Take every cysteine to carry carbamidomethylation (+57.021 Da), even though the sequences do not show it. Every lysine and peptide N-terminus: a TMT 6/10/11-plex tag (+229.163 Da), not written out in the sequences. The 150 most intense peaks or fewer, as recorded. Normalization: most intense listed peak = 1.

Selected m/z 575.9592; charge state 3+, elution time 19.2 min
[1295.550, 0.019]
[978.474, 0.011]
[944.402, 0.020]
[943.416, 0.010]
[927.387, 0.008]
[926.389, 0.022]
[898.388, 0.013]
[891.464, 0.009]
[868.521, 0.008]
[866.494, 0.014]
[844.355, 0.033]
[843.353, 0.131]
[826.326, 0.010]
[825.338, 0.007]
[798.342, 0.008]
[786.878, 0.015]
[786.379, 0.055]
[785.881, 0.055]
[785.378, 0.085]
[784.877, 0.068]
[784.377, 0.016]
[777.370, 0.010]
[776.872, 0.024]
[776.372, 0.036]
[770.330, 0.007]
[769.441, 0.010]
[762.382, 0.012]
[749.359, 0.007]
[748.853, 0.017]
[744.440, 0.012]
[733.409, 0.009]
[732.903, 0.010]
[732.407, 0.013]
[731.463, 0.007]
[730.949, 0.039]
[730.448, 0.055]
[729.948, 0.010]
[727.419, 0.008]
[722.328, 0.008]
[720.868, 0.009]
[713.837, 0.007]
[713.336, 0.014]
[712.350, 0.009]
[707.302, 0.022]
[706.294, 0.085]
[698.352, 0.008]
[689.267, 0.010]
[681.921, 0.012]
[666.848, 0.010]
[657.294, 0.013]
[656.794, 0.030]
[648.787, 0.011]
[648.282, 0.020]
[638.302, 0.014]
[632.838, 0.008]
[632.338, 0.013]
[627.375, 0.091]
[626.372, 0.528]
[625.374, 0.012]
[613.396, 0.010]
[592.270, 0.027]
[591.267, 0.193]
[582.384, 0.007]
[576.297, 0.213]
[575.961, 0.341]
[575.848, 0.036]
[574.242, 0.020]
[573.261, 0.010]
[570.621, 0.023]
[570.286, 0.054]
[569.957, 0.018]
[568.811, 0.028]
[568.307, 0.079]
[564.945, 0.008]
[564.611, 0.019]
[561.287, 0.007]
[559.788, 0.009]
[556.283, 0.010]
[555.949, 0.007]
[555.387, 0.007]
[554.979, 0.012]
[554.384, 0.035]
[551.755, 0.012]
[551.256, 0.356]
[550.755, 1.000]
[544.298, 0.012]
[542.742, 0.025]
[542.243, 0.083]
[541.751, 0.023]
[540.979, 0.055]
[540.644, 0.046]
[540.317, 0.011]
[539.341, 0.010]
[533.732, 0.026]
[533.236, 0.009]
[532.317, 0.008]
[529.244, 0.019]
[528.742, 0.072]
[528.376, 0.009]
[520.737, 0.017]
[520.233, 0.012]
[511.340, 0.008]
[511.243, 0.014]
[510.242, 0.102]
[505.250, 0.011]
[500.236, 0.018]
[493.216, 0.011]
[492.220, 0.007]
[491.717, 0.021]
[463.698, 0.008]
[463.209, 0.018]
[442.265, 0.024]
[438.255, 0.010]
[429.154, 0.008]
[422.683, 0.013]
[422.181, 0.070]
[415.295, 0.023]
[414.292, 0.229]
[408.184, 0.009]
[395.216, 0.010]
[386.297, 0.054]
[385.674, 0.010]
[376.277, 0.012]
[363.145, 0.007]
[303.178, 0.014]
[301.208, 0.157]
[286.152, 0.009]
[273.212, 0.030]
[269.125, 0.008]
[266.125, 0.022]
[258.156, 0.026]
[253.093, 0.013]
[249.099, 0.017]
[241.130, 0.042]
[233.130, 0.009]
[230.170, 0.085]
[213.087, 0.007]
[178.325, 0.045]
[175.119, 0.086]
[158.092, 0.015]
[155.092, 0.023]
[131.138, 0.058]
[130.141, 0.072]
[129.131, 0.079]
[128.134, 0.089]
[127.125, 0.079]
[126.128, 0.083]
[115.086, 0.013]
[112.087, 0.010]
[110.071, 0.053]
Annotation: 175.119 (y1 +R); 303.178 (y2 +Q); 463.209 (y3 +C); 591.267 (y4 +Q); 706.294 (y5 +D); 843.353 (y6 +H); 422.181 (y6(2+)); 500.236 (y7(2+) +R); 550.755 (y8(2+) +T); 656.794 (y10(2+) +PD); 713.336 (y11(2+) +I); 301.208 (b1 +A); 414.292 (b2 +I); 511.340 (b3 +P); 626.372 (b4 +D); 727.419 (b5 +T); 442.265 (b6(2+) +R); 568.307 (b8(2+) +HD); 632.338 (b9(2+) +Q); 712.350 (b10(2+) +C); 158.092 (y1-17); 286.152 (y2-17); 573.261 (y4-18); 574.242 (y4-17); 689.267 (y5-17); 825.338 (y6-18); 826.326 (y6-17); 491.717 (y7-17(2+)); 541.751 (y8-18(2+)); 542.243 (y8-17(2+)); 1295.550 (y10-17); 648.282 (y10-17(2+)); 866.494 (b6-17); 559.788 (b8-17(2+)); 273.212 (a1); 386.297 (a2); 569.957 (p-18(3+)); 570.286 (p-17(3+)); 575.961 (p(3+)); 213.087 (PD internal); 253.093 (HD internal); 258.156 (TR internal); 395.216 (TRH internal); 510.242 (DTRH internal); 722.328 (PDTRHD internal); 110.071 (immonium H); 112.087 (immonium R-17); 230.170 (tag ion); 126.128 (tag reporter); 127.125 (tag reporter); 128.134 (tag reporter); 129.131 (tag reporter); 130.141 (tag reporter); 131.138 (tag reporter); 415.295 (b2 M+1); 422.683 (y6(2+) M+1); 492.220 (y7-17(2+) M+1); 511.243 (DTRH internal M+1); 542.742 (y8-17(2+) M+1); 551.256 (y8(2+) M+1); 551.755 (y8(2+) M+2); 568.811 (b8(2+) M+1); 570.621 (p-17(3+) M+1); 576.297 (p(3+) M+1); 592.270 (y4 M+1); 627.375 (b4 M+1); 632.838 (b9(2+) M+1); 648.787 (y10-17(2+) M+1); 657.294 (y10(2+) M+1); 707.302 (y5 M+1); 713.837 (y11(2+) M+1); 844.355 (y6 M+1)
Likeliest peptide: AIPDTRHDQCQR
Conf.: secure, 99%
Competing matches: none found
Mass error: -1.3 ppm
Explained intensity: 78%
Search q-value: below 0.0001
From protein: Polypeptide N-acetylgalactosaminyltransferase 2 (GALNT2, Q10471)
Protein's organism: Homo sapiens

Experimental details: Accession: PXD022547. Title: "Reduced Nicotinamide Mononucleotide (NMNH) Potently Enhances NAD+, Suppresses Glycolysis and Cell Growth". The sample was sourced from Homo sapiens. Experimental condition: material: cultured cells. Digestion protease: trypsin. Fragment spectra were generated by HCD and measured on Orbitrap Fusion Lumos.